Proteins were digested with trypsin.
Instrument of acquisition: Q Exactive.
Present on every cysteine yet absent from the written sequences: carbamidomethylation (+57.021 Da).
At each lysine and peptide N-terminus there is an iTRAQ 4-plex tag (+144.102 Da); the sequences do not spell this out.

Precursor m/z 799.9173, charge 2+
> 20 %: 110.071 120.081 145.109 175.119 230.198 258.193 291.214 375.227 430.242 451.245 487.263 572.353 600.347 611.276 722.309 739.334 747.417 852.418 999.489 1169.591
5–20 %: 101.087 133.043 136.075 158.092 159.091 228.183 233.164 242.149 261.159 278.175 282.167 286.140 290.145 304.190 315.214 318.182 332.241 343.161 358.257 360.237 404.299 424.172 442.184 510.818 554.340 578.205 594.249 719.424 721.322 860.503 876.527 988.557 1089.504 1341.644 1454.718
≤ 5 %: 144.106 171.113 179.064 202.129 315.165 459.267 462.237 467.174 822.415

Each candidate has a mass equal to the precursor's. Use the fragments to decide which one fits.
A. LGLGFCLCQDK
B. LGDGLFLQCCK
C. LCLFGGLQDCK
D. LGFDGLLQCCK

Candidate B.

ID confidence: near certain
Annotation: 145.109 (whole tag) | 430.242 (b3) | 611.276 (y3) | 487.263 (b4) | 291.214 (y1) | 600.347 (b5) | 451.245 (y2) | 572.353 (a5) | 722.309 (y4-NH3) | 739.334 (y4) | 852.418 (y5) | 747.417 (b6) | 258.193 (b1) | 999.489 (y6) | 120.081 (Imm-F) | 230.198 (a1) | 1169.591 (y8) | 315.214 (b2) | 719.424 (a6) | 721.322 (y4-H2O) | 1341.644 (y10) | 318.182 (int GLF) | 233.164 (int LF-CO) | 860.503 (b7) | 286.140 (int DGL) | 988.557 (b8) | 343.161 (int GDGL) | 594.249 (y3-NH3) | 133.043 (Imm-C(cam)) | 261.159 (int LF) | 242.149 (int LQ) | 459.267 (a4) | 171.113 (int GL)